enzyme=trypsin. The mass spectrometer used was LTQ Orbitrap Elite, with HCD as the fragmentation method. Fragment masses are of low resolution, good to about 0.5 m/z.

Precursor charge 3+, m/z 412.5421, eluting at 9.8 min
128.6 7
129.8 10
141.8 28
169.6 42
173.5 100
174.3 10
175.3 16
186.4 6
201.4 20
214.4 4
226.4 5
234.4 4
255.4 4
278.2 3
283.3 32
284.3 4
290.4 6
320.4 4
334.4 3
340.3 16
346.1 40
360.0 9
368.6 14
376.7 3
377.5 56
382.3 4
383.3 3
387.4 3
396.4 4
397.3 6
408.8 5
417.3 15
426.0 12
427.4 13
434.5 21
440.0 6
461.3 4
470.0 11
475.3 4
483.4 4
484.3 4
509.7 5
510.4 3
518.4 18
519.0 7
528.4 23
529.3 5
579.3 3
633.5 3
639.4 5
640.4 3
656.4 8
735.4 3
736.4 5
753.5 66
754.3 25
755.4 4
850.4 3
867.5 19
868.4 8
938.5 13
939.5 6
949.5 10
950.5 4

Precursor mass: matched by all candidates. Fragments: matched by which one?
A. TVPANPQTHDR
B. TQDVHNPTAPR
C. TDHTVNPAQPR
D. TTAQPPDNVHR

Answer: A

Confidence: near certain, 99%
Peaks accounted for: y1 (175.3), y2 (290.4), y3 (427.4), y4 (528.4), y5 (656.4), y6 (753.5), y6²⁺ (377.5), y7 (867.5), y7²⁺ (434.5), y8 (938.5), y8²⁺ (470.0), y9²⁺ (518.4), b5 (483.4), y5-NH3 (639.4), y6-H2O (735.4), y6-NH3 (736.4), y7-NH3 (850.4), y9³⁺ or b7-H2O²⁺ (346.1), y4 13C (529.3), y6 13C (754.3), y7 13C (868.4), y8 13C (939.5)